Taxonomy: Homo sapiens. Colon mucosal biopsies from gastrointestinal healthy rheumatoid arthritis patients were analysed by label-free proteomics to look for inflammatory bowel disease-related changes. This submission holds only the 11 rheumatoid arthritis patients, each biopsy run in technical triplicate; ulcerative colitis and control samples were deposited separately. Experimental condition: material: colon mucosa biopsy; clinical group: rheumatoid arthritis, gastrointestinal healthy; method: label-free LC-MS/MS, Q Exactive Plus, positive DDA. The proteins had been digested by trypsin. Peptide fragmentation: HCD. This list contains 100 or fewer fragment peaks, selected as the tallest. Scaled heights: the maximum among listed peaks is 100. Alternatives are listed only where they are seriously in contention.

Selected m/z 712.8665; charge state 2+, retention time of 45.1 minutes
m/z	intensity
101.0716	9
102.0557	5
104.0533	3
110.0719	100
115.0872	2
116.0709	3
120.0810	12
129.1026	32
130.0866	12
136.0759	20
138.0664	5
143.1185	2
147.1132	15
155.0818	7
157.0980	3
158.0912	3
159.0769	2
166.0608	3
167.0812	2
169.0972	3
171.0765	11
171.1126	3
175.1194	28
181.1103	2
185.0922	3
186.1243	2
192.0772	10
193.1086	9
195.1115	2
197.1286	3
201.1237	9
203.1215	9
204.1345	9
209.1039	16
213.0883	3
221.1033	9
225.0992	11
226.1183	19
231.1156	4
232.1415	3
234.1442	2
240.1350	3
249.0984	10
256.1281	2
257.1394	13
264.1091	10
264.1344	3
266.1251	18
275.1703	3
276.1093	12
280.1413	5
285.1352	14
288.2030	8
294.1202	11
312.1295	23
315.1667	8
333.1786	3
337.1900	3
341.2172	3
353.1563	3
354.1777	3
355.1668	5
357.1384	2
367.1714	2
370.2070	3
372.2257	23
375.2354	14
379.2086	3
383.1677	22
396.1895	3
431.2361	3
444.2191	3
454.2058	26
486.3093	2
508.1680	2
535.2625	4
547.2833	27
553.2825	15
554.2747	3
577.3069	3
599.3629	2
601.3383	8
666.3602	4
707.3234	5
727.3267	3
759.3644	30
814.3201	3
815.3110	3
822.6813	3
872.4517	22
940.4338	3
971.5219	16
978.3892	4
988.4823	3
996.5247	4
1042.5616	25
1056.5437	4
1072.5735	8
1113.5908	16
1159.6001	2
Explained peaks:
175.1194,y1
288.2030,y2
375.2354,y3
547.2833,y5
759.3644,y7
872.4517,y8
971.5219,y9
1042.5616,y10
1113.5908,y11
312.1295,b3
383.1677,b4
454.2058,b5
553.2825,b6
666.3602,b7
158.0912,y1-NH3
294.1202,b3-H2O
535.2625,b6-H2O
143.1185,int(AV-CO)
171.1126,int(AV)
181.1103,int(HA-CO)
185.0922,int(PD-CO)
201.1237,int(SI)
209.1039,int(HA)
213.0883,int(PD)
225.0992,int(SH)
280.1413,int(HAA)
367.1714,int(SHAA)
379.2086,int(HAAV)
110.0719,H immonium
Proposed peptide: SSHAAVIPDGDSIR (90%)
Molecular formula: C59H97N19O22 | Cleavages seen: 9 of 13 | Protein match: Calcineurin B homologous protein 2 (CHP2, O43745) | Protein positions: 5-18 | Precursor neutral mass: 1423.718 Da | Order not shown by the fragments: S1-H3, P8-D9, G10-D11